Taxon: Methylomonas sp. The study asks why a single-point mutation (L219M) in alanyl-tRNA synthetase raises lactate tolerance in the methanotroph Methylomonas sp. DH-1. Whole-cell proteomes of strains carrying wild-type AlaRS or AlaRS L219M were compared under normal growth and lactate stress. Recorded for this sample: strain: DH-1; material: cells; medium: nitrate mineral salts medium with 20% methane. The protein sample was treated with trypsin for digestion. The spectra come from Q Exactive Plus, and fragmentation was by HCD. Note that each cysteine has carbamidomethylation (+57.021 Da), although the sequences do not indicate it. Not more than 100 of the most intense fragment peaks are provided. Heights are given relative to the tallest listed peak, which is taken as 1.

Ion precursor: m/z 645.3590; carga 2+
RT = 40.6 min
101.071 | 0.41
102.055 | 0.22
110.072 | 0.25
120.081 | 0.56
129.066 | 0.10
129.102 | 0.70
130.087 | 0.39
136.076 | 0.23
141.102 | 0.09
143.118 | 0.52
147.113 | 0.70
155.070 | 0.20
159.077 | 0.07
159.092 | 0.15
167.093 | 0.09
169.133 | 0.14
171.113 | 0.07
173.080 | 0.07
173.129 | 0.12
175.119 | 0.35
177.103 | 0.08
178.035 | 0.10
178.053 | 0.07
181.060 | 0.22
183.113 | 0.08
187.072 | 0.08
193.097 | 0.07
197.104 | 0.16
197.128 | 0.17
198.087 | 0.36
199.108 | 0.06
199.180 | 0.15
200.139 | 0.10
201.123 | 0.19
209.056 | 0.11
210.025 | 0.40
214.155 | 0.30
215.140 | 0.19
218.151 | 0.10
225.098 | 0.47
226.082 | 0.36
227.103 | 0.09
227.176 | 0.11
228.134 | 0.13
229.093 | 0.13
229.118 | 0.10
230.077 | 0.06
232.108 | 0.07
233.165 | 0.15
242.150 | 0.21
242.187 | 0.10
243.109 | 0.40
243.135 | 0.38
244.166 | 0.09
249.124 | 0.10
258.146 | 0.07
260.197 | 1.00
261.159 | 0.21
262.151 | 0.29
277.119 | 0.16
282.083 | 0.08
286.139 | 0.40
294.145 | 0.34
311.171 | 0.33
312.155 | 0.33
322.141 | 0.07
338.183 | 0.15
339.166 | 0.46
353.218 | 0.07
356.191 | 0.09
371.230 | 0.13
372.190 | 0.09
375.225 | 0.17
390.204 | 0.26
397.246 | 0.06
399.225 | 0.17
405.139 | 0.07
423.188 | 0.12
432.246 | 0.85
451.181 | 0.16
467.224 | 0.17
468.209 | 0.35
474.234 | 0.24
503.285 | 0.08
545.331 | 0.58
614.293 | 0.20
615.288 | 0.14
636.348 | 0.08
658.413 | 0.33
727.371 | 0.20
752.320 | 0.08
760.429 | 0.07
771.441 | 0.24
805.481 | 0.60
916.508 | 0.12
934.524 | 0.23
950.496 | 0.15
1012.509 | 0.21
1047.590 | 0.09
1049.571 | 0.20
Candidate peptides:
1) QNLEFLIGDLK (prob. 99%)
Modifications: none
Calculated mass: 1288.7027 Da
Precursor error: +0.6 ppm
Share of listed intensity explained: 62%
Bonds covered: 9 of 10
Source protein: Large ribosomal subunit protein uL1 (rplA, A0A177NTW7)
Residues whose order the peaks leave open: Q1-N2
Peak annotations:
* 260.197 = y2
* 432.246 = y4
* 129.102 = y1-H2O
* 147.113 = y1
* 805.481 = y7
* 545.331 = y5
* 120.081 = imm F
* 143.118 = IG-CO internal
* 225.098 = b2-H2O
* 339.166 = b3-NH3
* 101.071 = a1
* 286.139 = IGD internal
* 243.109 = b2
* 130.087 = y1-NH3
* 243.135 = LE internal
* 226.082 = b2-NH3
* 468.209 = b4-NH3
* 658.413 = y6
* 390.204 = LEF internal
* 934.524 = y8
* 102.055 = imm E
* 261.159 = FL internal
* 1012.509 = b9-H2O
* 727.371 = b6-H2O
* 614.293 = b5-H2O
* 201.123 = DL-CO internal
* 215.140 = LE-CO internal
* 467.224 = b4-H2O
* 399.225 = LIGD internal
* 375.225 = y3
* 277.119 = EF internal
* 233.165 = FL-CO internal
* 199.180 = LI-CO internal
* 338.183 = b3-H2O
* 228.134 = NL internal
* 916.508 = y8-H2O
* 227.176 = LI internal
* 200.139 = NL-CO internal
* 242.187 = y2-H2O
* 249.124 = EF-CO internal
* 229.118 = DL internal
* 356.191 = b3
* 372.190 = LEF-H2O internal
* 503.285 = LEFL internal
* 636.348 = precursor-H2O(2+)
* 171.113 = IG internal